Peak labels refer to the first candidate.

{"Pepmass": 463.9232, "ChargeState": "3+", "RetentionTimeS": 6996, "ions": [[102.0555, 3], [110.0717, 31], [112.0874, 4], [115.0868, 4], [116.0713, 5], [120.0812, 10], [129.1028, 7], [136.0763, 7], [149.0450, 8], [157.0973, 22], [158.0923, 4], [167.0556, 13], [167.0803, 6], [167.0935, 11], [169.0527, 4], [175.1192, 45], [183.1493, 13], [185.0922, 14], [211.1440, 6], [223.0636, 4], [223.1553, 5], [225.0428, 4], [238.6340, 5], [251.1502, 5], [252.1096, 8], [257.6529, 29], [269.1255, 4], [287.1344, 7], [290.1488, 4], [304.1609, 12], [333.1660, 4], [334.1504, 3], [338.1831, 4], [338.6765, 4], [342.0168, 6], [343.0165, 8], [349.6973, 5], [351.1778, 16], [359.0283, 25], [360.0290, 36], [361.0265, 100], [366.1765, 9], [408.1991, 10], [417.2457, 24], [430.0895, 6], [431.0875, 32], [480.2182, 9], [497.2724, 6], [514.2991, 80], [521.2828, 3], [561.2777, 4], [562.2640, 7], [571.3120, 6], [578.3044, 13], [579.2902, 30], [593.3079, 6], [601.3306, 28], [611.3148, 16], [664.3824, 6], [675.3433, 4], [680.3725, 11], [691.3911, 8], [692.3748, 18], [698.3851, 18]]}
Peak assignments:
- immonium E, 102.06
- immonium H, 110.07
- immonium R-NH3, 112.09
- PS-CO internal, 157.10
- y1-NH3, 158.09
- PS-H2O internal, 167.08
- y1, 175.12
- LP-CO internal, 183.15
- PS internal, 185.09
- LP internal, 211.14
- HI-CO internal, 223.16
- HI internal, 251.15
- NH internal, 252.11
- y4^2, 257.65
- y2-NH3, 287.13
- b5^2, 290.15
- y2, 304.16
- b3-H2O, 333.17
- b3-NH3, 334.15
- y6^2, 349.70
- b3, 351.18
- HID internal, 366.18
- y3, 417.25
- NHID internal, 480.22
- y4-NH3, 497.27
- y4, 514.30
- b5-H2O, 561.28
- b5-NH3, 562.26
- b5, 579.29
- y5, 601.33
- a6, 664.38
- b6-NH3, 675.34
- y6-H2O, 680.37
- b6, 692.37
- y6, 698.39
Likeliest peptide: VNHIDLPSPIER, probability 99%
Chemical formula: C61H100N18O19
Calculated mass: 1388.7412 Da
Error: +4.7 ppm
Matched intensity: 57%
Order taken from the database: V1-H3, I4-D5

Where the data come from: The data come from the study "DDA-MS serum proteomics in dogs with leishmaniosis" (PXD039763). The sample material stems from Canis lupus familiaris. Serum from healthy and Leishmania-infected dogs was pooled and processed by enrichment and fractionation to build a DDA spectral library for later SWATH-MS. The sample: material: serum; extract: SCX elution 100 mM NH4HCO3. Enzyme: trypsin. Instrument of acquisition: Q Exactive.